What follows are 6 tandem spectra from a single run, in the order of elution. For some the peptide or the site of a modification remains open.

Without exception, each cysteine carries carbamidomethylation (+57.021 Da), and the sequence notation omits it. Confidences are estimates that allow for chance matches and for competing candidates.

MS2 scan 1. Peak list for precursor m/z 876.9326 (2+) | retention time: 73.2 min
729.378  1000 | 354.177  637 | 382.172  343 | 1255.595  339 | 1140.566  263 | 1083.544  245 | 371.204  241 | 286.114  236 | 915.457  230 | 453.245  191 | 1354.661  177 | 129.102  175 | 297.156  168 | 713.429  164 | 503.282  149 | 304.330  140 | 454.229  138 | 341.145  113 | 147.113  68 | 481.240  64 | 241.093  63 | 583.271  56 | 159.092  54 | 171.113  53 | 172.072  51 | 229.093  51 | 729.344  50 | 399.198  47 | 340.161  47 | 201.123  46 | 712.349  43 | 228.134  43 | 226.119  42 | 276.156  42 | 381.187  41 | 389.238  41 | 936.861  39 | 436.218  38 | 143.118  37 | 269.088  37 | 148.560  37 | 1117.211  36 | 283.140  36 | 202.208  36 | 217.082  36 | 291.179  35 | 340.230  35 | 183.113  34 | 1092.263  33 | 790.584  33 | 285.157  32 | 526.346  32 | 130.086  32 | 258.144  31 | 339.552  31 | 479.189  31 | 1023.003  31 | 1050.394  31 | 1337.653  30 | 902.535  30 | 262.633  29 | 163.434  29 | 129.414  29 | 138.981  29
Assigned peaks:
y1-H2O	129.102
y1-NH3	130.086
int GL-CO	143.118
y1	147.113
imm(W)	159.092
int GL	171.113
int GN	172.072
int GPA	226.119
int NL	228.134
b3	229.093
y2-H2O	258.144
b4-NH3	269.088
y2	276.156
int NGL	285.157
b4	286.114
int PEN	341.145
a5	371.204
b5-H2O	381.187
b5-NH3	382.172
y3	389.238
b5	399.198
int PENL	454.229
b6-NH3	481.240
y4	503.282
int PENLE	583.271
y6-NH3	712.349
y6	729.378
y7	915.457
y9	1083.544
y10	1140.566
y11	1255.595
y12	1354.661
Proposed peptide: GGNGLVDGPAWPENLEK (more likely than not, 75%)

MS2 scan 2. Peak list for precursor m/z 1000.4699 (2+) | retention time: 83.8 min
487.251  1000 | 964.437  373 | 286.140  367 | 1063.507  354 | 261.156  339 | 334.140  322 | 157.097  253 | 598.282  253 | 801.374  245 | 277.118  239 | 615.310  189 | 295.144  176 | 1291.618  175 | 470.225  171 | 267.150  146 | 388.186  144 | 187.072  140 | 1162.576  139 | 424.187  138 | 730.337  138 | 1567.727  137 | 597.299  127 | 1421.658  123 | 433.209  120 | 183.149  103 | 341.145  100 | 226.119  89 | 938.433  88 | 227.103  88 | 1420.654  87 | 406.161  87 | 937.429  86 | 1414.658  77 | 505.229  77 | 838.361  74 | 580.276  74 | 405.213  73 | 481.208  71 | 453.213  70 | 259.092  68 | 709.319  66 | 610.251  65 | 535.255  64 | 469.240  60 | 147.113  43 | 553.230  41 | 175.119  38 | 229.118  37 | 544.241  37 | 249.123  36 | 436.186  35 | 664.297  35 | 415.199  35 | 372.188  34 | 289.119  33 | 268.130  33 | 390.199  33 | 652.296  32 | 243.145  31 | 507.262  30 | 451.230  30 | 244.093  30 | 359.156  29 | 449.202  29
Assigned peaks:
y1	147.113
b2	157.097
int GE	187.072
int QP	226.119
int PE	227.103
int EV	229.118
y2-H2O	243.145
int DQ	244.093
int EF-CO	249.123
int EE	259.092
y2	261.156
int FF-CO	267.150
b3-H2O	268.130
int EF	277.118
b3	286.140
int FF	295.144
int GEF	334.140
int DQP	341.145
y3-H2O	372.188
y3	390.199
a4	405.213
int FEE	406.161
b4-H2O	415.199
int EFF	424.187
b4	433.209
int VYAD	449.202
y4-H2O	469.240
y4-NH3	470.225
int GEFF	481.208
y4	487.251
int FEEV	505.229
int EFFE	553.230
b5	580.276
y5-H2O	597.299
y5-NH3	598.282
y5	615.310
b6	709.319
y6	730.337
y7	801.374
b7	838.361
b8	937.429
b8 iso1	938.433
y8	964.437
y9	1063.507
y10	1162.576
y11	1291.618
y12	1420.654
y12 iso1	1421.658
y13	1567.727
Proposed peptide: VGEFFEEVVYADQPENK (more likely than not, 75%)

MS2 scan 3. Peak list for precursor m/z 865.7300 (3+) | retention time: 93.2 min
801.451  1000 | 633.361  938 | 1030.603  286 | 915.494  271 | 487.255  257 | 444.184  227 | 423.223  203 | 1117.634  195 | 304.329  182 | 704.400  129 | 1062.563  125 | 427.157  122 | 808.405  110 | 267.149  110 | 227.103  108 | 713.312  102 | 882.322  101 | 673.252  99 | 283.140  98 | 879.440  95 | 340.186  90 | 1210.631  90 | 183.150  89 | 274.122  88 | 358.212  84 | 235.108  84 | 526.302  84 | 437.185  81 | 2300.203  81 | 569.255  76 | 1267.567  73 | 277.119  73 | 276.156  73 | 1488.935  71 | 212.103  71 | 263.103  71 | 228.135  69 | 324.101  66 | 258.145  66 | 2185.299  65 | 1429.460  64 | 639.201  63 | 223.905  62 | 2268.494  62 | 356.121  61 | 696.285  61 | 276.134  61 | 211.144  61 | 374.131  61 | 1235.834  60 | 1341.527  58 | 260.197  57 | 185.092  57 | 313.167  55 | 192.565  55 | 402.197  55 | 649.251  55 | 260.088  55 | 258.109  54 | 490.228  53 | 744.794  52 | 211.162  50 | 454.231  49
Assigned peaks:
int PL-CO	183.150
int PL	211.144
int NP	212.103
int PE	227.103
int LN	228.135
int DF-CO	235.108
y2-H2O	258.145
int SGD	260.088
int DF	263.103
y2	276.156
int FE	277.119
int NPA	283.140
int PEL	340.186
b4-NH3	356.121
int PLF	358.212
int NSGD	374.131
y3	423.223
b5-NH3	427.157
b5	444.184
int PELN	454.231
int PLFE	487.255
int PAPLF	526.302
y5	633.361
b7	673.252
y6	704.400
y7	801.451
b9-NH3	882.322
y8	915.494
y9	1062.563
Proposed peptide: GSNNANDPELNSGDFFNPAPLFEK selected as M+1 (about even, 55%); or GSNNANDPELN(deam)SGDFFNPAPLFEK (less likely, 30%)
A deamidated peptide is hard to tell from a heavier isotope of the unmodified one.

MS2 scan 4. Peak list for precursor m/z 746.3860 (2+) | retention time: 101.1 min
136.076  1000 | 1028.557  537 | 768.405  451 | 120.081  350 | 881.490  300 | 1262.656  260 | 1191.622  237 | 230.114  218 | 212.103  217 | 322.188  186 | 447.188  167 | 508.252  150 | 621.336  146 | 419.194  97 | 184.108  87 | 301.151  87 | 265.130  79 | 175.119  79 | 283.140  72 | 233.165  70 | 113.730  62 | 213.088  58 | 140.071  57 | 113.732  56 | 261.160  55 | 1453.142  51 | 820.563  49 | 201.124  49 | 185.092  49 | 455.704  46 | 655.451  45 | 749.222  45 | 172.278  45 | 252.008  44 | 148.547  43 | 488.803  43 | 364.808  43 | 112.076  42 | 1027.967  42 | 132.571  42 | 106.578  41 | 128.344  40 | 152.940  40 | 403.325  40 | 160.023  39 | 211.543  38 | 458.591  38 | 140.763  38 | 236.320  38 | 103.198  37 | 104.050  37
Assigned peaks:
imm(F)	120.081
imm(Y)	136.076
y1	175.119
b2-H2O	212.103
b2-NH3	213.088
b2	230.114
int FI-CO	233.165
int FI	261.160
b3-H2O	283.140
b3	301.151
y2	322.188
b4-NH3	447.188
y4	508.252
y5	621.336
y6	768.405
y7	881.490
y8	1028.557
y9	1191.622
y10	1262.656
Proposed peptide: QTAYFIFLGEFR (almost certain, 99%)
Chemical formula: C73H102N16O18
Intensity explained: 75%
Bond coverage: 9 of 11

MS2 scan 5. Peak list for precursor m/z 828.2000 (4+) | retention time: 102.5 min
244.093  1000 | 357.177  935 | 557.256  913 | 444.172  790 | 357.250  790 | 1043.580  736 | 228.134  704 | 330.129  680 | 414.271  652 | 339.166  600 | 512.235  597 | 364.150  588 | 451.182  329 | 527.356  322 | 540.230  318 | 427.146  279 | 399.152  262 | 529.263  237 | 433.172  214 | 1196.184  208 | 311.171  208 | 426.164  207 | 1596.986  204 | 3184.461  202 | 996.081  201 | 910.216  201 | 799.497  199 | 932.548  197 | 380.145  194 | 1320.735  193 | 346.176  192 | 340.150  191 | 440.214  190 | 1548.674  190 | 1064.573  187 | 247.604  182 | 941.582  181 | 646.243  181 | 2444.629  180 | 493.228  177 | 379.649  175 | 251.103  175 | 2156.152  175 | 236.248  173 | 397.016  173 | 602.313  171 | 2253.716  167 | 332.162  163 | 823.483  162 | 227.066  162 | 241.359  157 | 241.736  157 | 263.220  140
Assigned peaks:
b3	330.129
int ENI-H2O	339.166
int ENI	357.177
y3	357.250
int YEA	364.150
int SYE	380.145
y4	414.271
b4-H2O	426.164
b4-NH3	427.146
b4	444.172
int SYEA	451.182
int LSYE	493.228
y5	527.356
a5	529.263
b5-NH3	540.230
b5	557.256
y23++	1320.735
Proposed peptide: AEENILSYEAVVQHELQ(deam)YTRPVIVLGPLK (about even, 55%); or AEENILSYEAVVQ(deam)HELQYTRPVIVLGPLK (less likely, 10%)
Localization is not certain.

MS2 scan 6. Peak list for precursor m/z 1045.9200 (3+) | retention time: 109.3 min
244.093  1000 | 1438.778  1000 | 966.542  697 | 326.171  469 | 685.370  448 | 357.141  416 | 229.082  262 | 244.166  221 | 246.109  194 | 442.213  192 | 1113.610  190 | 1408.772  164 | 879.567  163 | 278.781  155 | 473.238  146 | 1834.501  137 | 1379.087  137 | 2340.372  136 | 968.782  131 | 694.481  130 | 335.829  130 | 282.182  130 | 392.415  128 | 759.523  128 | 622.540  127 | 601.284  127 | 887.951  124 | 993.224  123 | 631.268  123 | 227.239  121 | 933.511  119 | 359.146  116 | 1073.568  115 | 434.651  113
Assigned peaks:
y2	244.166
int PLA	282.182
int PID	326.171
int PAAAM	442.213
int PIDF	473.238
y7	685.370
b9	879.567
y10	966.542
y11	1113.610
y14	1438.778
Proposed peptide: LGVKPLASIVGFADASVAPIDFPIAPAAAMPK selected as M+1 (about even, 60%)

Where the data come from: Enzyme: trypsin. Which instrument? Q Exactive.